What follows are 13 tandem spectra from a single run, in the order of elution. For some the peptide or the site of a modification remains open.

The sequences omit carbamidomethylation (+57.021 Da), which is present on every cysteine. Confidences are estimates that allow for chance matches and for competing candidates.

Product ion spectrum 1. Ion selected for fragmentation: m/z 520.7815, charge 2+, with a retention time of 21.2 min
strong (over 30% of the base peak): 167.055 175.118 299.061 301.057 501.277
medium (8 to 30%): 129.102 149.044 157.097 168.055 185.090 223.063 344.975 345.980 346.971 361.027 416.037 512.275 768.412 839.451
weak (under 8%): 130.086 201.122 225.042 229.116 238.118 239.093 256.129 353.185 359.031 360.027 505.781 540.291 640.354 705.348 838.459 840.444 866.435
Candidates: {"SPAQRPGTAR": "80%"}
Measured neutral mass: 1039.548 Da
Ions assigned:
157.10 a2
175.12 y1
185.09 b2
238.12 b3-H2O
256.13 b3
501.28 y5
512.28 parent-NH3++
540.29 b5
640.35 y6-NH3
768.41 y7-NH3
838.46 y8-H2O
839.45 y8-NH3
866.44 b9

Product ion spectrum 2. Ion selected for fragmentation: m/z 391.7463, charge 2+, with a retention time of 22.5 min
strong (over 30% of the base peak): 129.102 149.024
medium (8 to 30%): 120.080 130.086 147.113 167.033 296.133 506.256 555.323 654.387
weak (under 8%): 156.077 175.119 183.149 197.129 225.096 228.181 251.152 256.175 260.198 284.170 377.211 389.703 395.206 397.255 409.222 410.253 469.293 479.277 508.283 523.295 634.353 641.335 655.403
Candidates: {"KVSAHIK": "98%"}
Intensity explained: 31% | Measured neutral mass: 781.478 Da
Ions assigned:
129.10 y1-H2O
130.09 y1-NH3
147.11 y1
260.20 y2
397.26 y3
523.30 b5
555.32 y5
654.39 y6

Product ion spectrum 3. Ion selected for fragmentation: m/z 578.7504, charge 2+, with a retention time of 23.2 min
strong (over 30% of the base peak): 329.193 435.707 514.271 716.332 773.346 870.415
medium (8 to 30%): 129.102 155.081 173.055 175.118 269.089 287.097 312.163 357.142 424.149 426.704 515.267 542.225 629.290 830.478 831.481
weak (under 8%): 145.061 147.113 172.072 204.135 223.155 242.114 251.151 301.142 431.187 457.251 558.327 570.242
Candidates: {"DGNPGSDGQPGR": "99%"}
Intensity explained: 85% | Measured neutral mass: 1155.486 Da
Ions assigned:
145.06 a2
155.08 internal PG
172.07 internal GN
173.06 b2
175.12 y1
242.11 internal PGS
269.09 b3-H2O
287.10 b3
312.16 y3-NH3
329.19 y3
357.14 internal PGSD
424.15 b5-NH3
426.70 y9-H2O++
435.71 y9++
457.25 y4
514.27 y5
570.24 parent-NH3++
629.29 y6
716.33 y7
773.35 y8
870.42 y9

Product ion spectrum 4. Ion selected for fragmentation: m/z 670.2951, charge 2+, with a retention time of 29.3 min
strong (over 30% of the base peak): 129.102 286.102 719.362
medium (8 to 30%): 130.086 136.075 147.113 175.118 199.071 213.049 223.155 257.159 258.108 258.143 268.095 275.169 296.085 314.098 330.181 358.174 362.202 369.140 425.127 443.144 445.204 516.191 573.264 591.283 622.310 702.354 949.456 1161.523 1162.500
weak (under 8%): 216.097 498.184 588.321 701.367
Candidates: no peptide assigned
Measured neutral mass: 1338.576 Da

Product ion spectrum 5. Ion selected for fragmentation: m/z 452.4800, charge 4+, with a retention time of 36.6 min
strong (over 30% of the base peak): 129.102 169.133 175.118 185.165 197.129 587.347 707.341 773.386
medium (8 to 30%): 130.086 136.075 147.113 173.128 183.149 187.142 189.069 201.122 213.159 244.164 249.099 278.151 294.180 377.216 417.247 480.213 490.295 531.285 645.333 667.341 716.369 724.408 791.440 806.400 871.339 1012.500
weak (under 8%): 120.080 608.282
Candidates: {"LVSTEHQCQHPLTTR": "90%"}
Intensity explained: 40% | Measured neutral mass: 1805.891 Da
Ions assigned:
175.12 y1
185.17 a2
213.16 b2
294.18 y5++
377.22 y3
490.30 y4
587.35 y5
667.34 b6
707.34 b12-NH3++
724.41 y6
1012.50 y8

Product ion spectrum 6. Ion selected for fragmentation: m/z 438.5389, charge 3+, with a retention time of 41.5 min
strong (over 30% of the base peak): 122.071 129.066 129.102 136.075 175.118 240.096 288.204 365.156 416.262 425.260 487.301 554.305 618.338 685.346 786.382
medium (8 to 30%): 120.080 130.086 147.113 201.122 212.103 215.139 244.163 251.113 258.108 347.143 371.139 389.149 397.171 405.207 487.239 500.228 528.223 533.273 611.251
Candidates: no reliable match
Measured neutral mass: 1312.595 Da

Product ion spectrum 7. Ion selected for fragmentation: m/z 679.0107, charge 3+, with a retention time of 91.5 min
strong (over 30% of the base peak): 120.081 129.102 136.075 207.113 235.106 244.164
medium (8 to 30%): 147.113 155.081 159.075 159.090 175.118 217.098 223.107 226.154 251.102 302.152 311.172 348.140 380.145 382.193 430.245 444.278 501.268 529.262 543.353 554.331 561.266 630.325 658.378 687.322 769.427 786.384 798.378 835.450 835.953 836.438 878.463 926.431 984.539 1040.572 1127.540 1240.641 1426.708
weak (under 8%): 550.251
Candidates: {"FSMPGFKAEGPEVDVSLPK": "99%"}
Intensity explained: 59% | Measured neutral mass: 2034.010 Da
Ions assigned:
120.08 imm(F)
129.10 y1-H2O
147.11 y1
155.08 internal PG
207.11 a2
217.10 b2-H2O
226.15 y2-H2O
235.11 b2
244.16 y2
302.15 internal PGF
348.14 b3-H2O
430.25 internal PGFK
444.28 y4
543.35 y5
630.33 internal PGFKAE
658.38 y6
835.45 y16++
835.95 y16++ 13C
1040.57 y10
1240.64 y12

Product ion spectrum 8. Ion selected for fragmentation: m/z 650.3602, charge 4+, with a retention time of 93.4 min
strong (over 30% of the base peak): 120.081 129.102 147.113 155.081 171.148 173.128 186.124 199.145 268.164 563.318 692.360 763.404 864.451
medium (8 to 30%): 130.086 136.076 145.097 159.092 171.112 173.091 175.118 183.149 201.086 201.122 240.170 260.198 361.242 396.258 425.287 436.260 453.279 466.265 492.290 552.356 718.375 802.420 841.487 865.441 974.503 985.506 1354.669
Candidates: {"VVGKPGIPTGPIKFDEVTAEAMTLK": "90%"}
Intensity explained: 77% | Measured neutral mass: 2597.412 Da
Ions assigned:
120.08 imm(F)
129.10 y1-H2O
130.09 y1-NH3
145.10 internal TA-CO
147.11 y1
155.08 internal PG
171.11 internal GI
171.15 a2
173.09 internal TA
173.13 internal VT-CO
186.12 internal GK
199.15 b2
201.09 internal AE
201.12 internal VT
260.20 y2
268.16 internal PGI
361.24 y3
466.27 internal PGIPT
492.29 y4
563.32 y5
692.36 y6
763.40 y7
864.45 y8
974.50 y18++
1354.67 y12

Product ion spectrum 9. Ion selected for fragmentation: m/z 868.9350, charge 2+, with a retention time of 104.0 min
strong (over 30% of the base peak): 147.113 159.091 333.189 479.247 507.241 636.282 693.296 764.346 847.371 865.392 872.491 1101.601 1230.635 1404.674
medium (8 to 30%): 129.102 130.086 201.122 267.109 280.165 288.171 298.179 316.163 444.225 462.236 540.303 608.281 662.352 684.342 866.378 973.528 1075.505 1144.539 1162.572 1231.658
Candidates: unknown
Measured neutral mass: 1735.855 Da

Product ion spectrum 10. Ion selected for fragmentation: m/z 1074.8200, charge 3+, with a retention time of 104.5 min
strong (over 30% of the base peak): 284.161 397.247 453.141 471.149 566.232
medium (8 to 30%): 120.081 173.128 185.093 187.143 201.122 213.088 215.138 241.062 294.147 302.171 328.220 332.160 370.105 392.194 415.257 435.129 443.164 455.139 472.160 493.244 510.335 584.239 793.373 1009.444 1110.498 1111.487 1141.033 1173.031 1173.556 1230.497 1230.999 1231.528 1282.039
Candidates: no reliable match
Measured neutral mass: 3221.438 Da

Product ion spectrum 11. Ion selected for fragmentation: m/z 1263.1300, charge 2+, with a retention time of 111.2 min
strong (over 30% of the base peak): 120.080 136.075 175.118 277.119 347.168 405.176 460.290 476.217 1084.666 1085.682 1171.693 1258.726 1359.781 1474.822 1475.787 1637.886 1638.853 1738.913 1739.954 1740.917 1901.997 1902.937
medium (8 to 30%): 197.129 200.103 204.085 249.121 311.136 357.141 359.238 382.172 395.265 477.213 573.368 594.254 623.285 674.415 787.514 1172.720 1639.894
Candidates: not identified
Measured neutral mass: 2524.245 Da

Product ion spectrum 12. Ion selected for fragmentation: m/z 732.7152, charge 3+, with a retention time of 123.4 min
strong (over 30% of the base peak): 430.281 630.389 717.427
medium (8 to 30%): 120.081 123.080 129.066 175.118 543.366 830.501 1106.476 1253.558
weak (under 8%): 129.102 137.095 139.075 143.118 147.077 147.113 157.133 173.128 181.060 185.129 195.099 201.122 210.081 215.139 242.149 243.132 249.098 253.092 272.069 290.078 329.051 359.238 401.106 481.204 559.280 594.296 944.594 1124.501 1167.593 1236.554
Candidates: {"ECEQILHDVELLSSLALAR": "99%"}
Intensity explained: 74% | Measured neutral mass: 2195.124 Da
Ions assigned:
157.13 internal LA-CO
173.13 internal LS-CO
175.12 y1
185.13 internal LA
201.12 internal LS
215.14 internal EL-CO
242.15 internal QI
243.13 internal EL
253.09 internal HD
272.07 b2-H2O
290.08 b2
359.24 y3
401.11 b3-H2O
430.28 y4
481.20 internal HDVE
543.37 y5
630.39 y6
717.43 y7
830.50 y8
1106.48 b9-H2O
1124.50 b9
1253.56 b10

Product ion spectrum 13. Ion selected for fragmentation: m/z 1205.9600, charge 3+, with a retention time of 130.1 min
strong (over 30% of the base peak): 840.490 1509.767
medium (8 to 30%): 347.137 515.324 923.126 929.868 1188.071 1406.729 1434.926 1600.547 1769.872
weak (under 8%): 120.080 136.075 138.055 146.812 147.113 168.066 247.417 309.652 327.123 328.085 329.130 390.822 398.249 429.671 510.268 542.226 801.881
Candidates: no peptide assigned
Measured neutral mass: 3614.858 Da

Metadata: Species of origin: Rattus norvegicus. Peptides were produced with trypsin as the protease. Analysis was carried out on Q Exactive.